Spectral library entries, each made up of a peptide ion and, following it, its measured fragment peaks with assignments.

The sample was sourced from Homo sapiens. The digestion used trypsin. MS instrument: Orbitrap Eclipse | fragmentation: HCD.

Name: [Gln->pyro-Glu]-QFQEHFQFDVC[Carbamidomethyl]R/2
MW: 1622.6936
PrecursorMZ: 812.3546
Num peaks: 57
120.081 371 Imm-F
129.103 107
130.065 204
136.076 258
138.187 100
145.229 81
157.582 96
159.092 137
173.129 293
175.120 199 y1
183.113 327
187.144 140
197.129 100
200.139 251
201.123 188
215.138 206
228.134 157
229.024 339
277.155 101
283.132 106
310.214 277
316.129 111
381.151 153
387.169 154 b3
399.166 291
417.176 234
434.218 299 y3
512.262 140
549.252 171 y4
554.754 367 y8++
584.248 119
625.273 301 a5
653.264 441 b5
696.314 257 y5
772.356 156
800.338 212 b6
803.854 147
804.371 137
824.375 540 y6
825.391 125
861.400 128
874.495 102
889.946 190
890.458 245
894.383 128
928.388 139 b7
954.455 134
971.440 999 y7
1033.507 501
1066.467 113
1099.556 135
1108.500 227 y8
1109.519 123
1132.587 413
1133.576 283
1190.499 221 b9
1295.648 300
ID confidence: high, 99%